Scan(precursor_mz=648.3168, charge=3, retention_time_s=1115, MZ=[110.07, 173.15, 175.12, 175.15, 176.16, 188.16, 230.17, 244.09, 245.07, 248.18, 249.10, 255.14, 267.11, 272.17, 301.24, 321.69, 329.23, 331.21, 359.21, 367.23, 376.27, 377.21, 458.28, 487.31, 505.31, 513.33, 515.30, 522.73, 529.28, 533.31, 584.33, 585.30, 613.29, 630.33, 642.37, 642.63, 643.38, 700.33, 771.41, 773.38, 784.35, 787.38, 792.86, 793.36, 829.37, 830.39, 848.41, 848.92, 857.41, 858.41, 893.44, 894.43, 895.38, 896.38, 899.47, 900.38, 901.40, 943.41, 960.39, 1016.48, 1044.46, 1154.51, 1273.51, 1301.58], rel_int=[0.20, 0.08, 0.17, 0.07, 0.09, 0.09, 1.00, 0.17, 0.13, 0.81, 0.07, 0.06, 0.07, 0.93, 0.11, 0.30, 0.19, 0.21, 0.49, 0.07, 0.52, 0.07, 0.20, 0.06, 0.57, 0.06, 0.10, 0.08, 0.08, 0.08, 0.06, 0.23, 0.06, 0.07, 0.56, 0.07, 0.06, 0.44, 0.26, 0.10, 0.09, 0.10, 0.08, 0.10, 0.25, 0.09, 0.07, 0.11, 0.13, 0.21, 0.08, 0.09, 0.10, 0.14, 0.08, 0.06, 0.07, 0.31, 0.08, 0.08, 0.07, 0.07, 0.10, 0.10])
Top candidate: [TMT6plex]-EPEDENTQEHEK[TMT6plex], probability 99%
Elemental formula: C75[13C]8H129N19[15N]2O32
Calculated monoisotopic mass: 1941.9322 Da
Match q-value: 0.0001
Species: Mus musculus
Peak assignments: 376.27 y1, 505.31 y2, 642.37 y3, 321.69 y3^2+, 771.41 y4, 899.47 y5, 792.86 y11^2+, 359.21 b1, 585.30 b3, 700.33 b4, 829.37 b5, 943.41 b6, 1044.46 b7, 487.31 y2-H2O, 377.21 y4-H2O^2+, 613.29 y8-H2O^2+, 784.35 y11-NH3^2+, 1154.51 b8-H2O, 331.21 a1, 642.63 precursor-NH3^3+, 244.09 internal-EN, 245.07 internal-ED, 249.10 internal-EH-H2O, 267.11 internal-EH, 110.07 immonium H, 230.17 tag ion, 793.36 y11^2+ isotope

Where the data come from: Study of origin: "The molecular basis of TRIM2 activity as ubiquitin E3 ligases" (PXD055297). Species listed for the study: Homo sapiens and Mus musculus. Experimental condition: method: TMT isobaric labelling, high pH reversed-phase fractionation, nanoLC-MS/MS DDA; fraction: fraction 11. The digesting enzyme was trypsin. Ion dissociation was performed by HCD.